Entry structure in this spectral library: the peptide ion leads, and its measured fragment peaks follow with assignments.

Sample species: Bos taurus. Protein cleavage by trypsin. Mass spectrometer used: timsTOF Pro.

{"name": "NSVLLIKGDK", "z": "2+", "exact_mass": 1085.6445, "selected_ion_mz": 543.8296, "mz": [255.148,256.130,267.115,273.161,283.143,284.122,292.173,301.152,311.176,319.164,367.231,378.225,380.180,383.264,397.223,399.212,414.234,419.202,430.717,432.248,444.295,447.255,463.800,478.779,480.753,482.795,483.292,486.200,486.771,490.302,491.798,492.295,509.310,509.318,511.291,512.767,526.304,526.812,527.315,529.341,535.802,536.340,560.315,560.341,624.296,625.379,640.400,642.387,645.361,655.411,673.426,696.419,786.507,786.526,868.597,885.575,887.477,940.536,972.586,972.608,972.614,982.589,1068.634,1088.632], "intensity": [0.026,0.016,0.016,0.030,0.038,0.019,0.015,0.166,0.017,0.066,0.038,0.025,0.016,0.015,0.019,0.027,0.044,0.015,0.016,0.027,0.040,0.141,0.022,0.032,0.020,0.017,0.020,0.017,0.035,0.017,0.054,0.068,0.020,0.032,0.026,0.016,0.020,0.027,0.042,0.028,0.056,0.018,0.055,0.300,0.015,0.046,0.050,0.015,0.015,0.045,0.504,0.044,1.000,0.091,0.023,0.319,0.020,0.020,0.016,0.200,0.025,0.034,0.444,0.178], "ion": ["","","","","b3-H2O","b3-NH3","","b3","","y3","","","","","","","b4","","","","","y4","","","","","","","","","","","b5-H2O","","","","","","b5","","","","","y5","","","b6","","","y6-H2O","y6","","y7","","","y8","","b9","","y9","","","",""]}
Posterior probability: 99%

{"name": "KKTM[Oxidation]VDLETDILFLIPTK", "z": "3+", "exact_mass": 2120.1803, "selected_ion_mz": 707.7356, "mz": [345.215,359.734,390.267,416.269,458.298,467.256,467.751,481.256,514.794,531.783,561.090,571.383,580.288,581.349,589.292,596.325,604.349,617.568,628.107,631.845,636.793,637.267,639.336,646.855,650.320,657.815,659.879,670.382,678.108,680.372,684.356,686.732,693.871,703.387,703.788,718.451,775.911,775.937,777.082,796.643,799.951,831.532,832.451,833.100,833.482,872.680,876.451,943.491,944.631,961.502,1059.631,1178.584,1272.649,1290.660,1375.750,1403.744,1776.977,2103.186,2121.040,2121.186], "intensity": [0.112,0.010,0.011,0.017,0.091,0.012,0.018,0.048,0.012,0.022,0.015,0.065,0.014,0.015,0.089,0.011,0.012,0.011,0.016,0.050,0.011,0.012,0.016,0.015,0.012,0.019,0.011,0.025,0.011,0.016,0.015,0.014,0.020,0.090,0.011,0.206,0.080,0.012,0.015,0.011,0.011,0.105,0.108,0.010,0.011,0.016,0.010,0.016,0.021,0.040,0.013,0.116,0.031,0.228,0.024,0.123,0.219,0.174,0.020,1.000], "ion": ["y3","y6^2+","","y7^2+","y4","","","b8^2+","","b9^2+","","y5","b10-H2O^2+","","b10^2+","","b5","","","","","","","","","","","","","","","","b12-NH3^2+","","","y6","b13^2+","","","","y14-H2O^2+","y7","b7","","","","","b8-H2O","y8","b8","y9","","b11-H2O","b11","a12","b12","b15","","","prec"]}
Posterior probability: 99%

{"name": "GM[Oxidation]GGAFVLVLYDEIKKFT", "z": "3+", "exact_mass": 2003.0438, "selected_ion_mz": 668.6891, "mz": [262.084,269.136,283.175,291.113,305.164,326.148,327.204,438.182,444.595,447.246,473.219,517.316,522.274,523.327,530.328,537.203,537.251,538.987,539.311,545.306,549.315,562.994,572.284,584.032,598.677,599.671,604.660,607.674,610.326,628.351,628.991,636.278,644.378,647.688,649.301,650.033,655.628,663.349,757.460,765.453,784.432,807.934,848.433,880.475,891.998,901.506,941.515,990.592,1037.555,1043.543,1156.628,1368.773,1467.847,1535.860,1614.911,1680.933,1685.953,1742.976,1799.993,1802.997,1930.014,1940.056,1947.026,2004.048], "intensity": [0.040,0.032,0.045,0.099,0.027,0.031,0.056,0.066,0.038,0.034,0.047,0.049,0.041,0.029,0.026,0.027,0.038,0.083,0.038,0.149,0.032,0.049,0.056,0.027,0.026,0.041,0.029,0.036,0.031,0.055,0.038,0.080,0.063,0.276,0.032,0.066,0.038,0.028,0.049,0.031,0.050,0.027,0.045,0.099,0.033,0.218,0.058,0.038,0.030,0.131,0.254,0.401,0.433,0.050,0.404,0.105,0.099,0.246,1.000,0.084,0.048,0.618,0.184,0.172], "ion": ["b3","","","","","b5-CH4SO","","","","","","","y8^2+","y4","","","","","","","","","b7-CH4SO","","","","","","","y10^2+","","b7","","","","","","","","y6","b9-CH4SO","","b9","y7","y16-NH3^2+","","","","","y8","y9","y11","y12","","y13","","y14","y15","y16","","y17-NH3","","y17","prec"]}
Posterior probability: 99%